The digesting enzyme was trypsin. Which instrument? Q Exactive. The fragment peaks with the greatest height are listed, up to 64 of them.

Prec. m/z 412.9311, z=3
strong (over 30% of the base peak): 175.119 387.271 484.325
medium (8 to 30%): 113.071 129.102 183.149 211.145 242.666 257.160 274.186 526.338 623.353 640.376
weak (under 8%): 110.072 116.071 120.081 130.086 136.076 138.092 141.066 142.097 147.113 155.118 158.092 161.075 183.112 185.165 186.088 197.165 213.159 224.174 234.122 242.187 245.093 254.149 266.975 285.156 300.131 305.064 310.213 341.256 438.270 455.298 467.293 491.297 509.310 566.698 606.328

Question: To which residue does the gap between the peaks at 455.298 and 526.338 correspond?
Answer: The observed gap, 71.040, agrees with the residue mass of alanine (A), 71.037.

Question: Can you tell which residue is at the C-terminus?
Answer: R, that is, arginine.

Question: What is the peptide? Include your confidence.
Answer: KIVNANLPIVR 99%

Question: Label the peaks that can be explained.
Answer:
y1-NH3	158.09
y1	175.12
LP-CO internal	183.15
IV-CO internal	185.17
NA internal	186.09
LP internal	211.15
IV internal	213.16
b2-H2O	224.17
b2	242.19
y4^2+	242.67
y2-NH3	257.16
y2	274.19
VNA internal	285.16
NAN internal	300.13
PIV internal	310.21
b3	341.26
y3	387.27
b4-NH3	438.27
b4	455.30
y4-NH3	467.29
y4	484.33
b5-NH3	509.31
b5	526.34
b6-NH3	623.35
b6	640.38